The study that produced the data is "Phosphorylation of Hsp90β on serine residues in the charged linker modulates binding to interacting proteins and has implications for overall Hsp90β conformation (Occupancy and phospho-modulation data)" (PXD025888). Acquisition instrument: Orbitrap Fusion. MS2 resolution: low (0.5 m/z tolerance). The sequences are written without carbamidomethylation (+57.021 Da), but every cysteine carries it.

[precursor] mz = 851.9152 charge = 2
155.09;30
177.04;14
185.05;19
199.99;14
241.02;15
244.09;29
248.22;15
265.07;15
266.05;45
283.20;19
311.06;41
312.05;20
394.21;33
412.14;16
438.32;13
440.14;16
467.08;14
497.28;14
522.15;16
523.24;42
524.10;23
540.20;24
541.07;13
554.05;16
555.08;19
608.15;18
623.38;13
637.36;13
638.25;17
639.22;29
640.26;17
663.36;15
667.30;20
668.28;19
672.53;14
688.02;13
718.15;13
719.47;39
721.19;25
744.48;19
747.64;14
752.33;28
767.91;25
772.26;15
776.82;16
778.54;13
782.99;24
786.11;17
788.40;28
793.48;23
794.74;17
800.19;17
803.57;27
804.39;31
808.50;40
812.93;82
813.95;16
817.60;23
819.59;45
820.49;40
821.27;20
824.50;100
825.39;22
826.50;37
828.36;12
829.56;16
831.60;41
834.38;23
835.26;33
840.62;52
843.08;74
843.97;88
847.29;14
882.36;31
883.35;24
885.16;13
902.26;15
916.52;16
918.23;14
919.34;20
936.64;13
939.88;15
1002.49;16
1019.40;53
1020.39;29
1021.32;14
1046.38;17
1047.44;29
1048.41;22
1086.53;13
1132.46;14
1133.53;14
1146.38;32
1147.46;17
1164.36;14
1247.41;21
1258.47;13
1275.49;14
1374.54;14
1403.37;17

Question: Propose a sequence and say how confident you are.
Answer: QAQENLHDQVQEQK(+8.01)
Assignment confidence: 99%

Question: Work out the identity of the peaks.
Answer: 155.09 y1 | 199.99 b2 | 265.07 y2-H2O | 283.20 y2 | 311.06 b3-NH3 | 412.14 y3 | 440.14 b4-NH3 | 540.20 y4 | 554.05 b5-NH3 | 639.22 y5 | 667.30 b6-NH3 | 752.33 y12^2 | 843.08 precursor-H2O^2 | 882.36 y7 | 918.23 b8-H2O | 919.34 b8-NH3 | 1019.40 y8 | 1020.39 y8 isotope | 1046.38 b9-H2O | 1047.44 b9-NH3 | 1048.41 b9-NH3 isotope | 1132.46 y9

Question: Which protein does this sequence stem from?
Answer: Early endosome antigen 1 (EEA1, Q15075), residues 593 to 606.

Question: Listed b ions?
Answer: b2.